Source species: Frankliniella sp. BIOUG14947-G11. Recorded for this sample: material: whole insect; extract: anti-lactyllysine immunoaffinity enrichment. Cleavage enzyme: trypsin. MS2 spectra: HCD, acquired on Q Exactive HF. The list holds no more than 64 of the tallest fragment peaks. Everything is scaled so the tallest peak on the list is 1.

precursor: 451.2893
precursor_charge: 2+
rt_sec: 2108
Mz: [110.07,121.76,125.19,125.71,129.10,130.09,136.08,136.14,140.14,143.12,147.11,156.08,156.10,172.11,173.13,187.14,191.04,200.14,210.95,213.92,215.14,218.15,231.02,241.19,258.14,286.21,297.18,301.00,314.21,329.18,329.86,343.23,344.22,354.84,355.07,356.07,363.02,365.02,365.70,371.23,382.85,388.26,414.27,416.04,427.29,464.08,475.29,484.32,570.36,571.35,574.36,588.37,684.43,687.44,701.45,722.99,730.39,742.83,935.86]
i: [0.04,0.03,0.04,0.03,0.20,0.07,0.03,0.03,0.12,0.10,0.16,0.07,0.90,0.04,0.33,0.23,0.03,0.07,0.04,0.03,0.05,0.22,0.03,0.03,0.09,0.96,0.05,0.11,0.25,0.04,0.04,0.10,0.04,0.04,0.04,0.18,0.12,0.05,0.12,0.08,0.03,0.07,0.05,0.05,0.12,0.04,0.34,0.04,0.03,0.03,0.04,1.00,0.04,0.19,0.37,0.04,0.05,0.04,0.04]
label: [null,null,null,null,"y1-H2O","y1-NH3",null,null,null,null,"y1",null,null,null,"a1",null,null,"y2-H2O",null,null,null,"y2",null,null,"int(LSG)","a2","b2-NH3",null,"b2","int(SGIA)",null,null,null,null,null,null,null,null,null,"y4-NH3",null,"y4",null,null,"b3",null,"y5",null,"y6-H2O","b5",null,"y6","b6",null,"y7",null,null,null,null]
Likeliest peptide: K(+72.02)LLSGIAK (0.90)
Modifications: lactylation on K1
Chemical formula: C41H76N10O12
Mass error: -0.4 ppm
Matched intensity: 58%
From protein: Succinate dehydrogenase [ubiquinone] iron-sulfur subunit, mitochondrial (LOC113202062, A0A6J1RSM6)
Residues: 259-266
Precursor neutral mass: 900.564 Da